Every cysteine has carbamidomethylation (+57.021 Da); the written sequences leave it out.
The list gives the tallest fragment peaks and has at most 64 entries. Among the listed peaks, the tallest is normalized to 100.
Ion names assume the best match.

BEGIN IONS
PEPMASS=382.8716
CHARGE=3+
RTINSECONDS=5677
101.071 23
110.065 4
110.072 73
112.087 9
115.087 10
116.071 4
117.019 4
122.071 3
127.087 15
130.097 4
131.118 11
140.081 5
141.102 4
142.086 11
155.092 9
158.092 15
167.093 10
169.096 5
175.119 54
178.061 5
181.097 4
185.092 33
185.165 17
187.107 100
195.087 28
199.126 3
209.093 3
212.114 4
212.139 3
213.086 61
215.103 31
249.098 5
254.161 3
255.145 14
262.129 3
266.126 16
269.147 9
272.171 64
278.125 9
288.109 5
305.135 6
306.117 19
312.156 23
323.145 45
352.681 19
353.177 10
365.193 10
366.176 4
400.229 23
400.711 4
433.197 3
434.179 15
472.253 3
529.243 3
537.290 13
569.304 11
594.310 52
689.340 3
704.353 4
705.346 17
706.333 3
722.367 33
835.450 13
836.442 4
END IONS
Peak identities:
y1	175.12
y2	272.17
y3	400.23
y4	537.29
y4 2+	269.15
y5	594.31
y6	722.37
y7	835.45
b2	213.09
b3	312.16
y1-NH3	158.09
y2-H2O	254.16
y2-NH3	255.15
y6-NH3	705.35
y6-NH3 2+	353.18
a2	185.09
internal GH-CO	167.09
internal DV-CO	187.11
internal GH	195.09
internal DV	215.10
internal HQ	266.13
internal QGH	323.15
immonium Q	101.07
immonium H	110.07
immonium R-NH3	112.09
Interpretation: PDVIQGHQPR (0.99)
PTMs: none
Molecular formula: C49H79N17O15
Monoisotopic mass: 1145.5942 Da
Precursor error: -1.0 ppm
Share of listed intensity explained: 75%
Taxon: Homo sapiens
Measured neutral mass: 1145.593 Da
Termini: one end was not made by the enzyme

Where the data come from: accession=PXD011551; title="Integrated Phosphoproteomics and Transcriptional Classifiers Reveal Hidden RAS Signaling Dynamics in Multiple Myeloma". Material from Homo sapiens was analysed. Sample details: health: multiple myeloma; strain: MM.1S; extract: phosphopeptide enrichment (Fe3+-IMAC). The peptides come from proteins digested with trypsin. Instrument: Q Exactive Plus; fragmentation: HCD.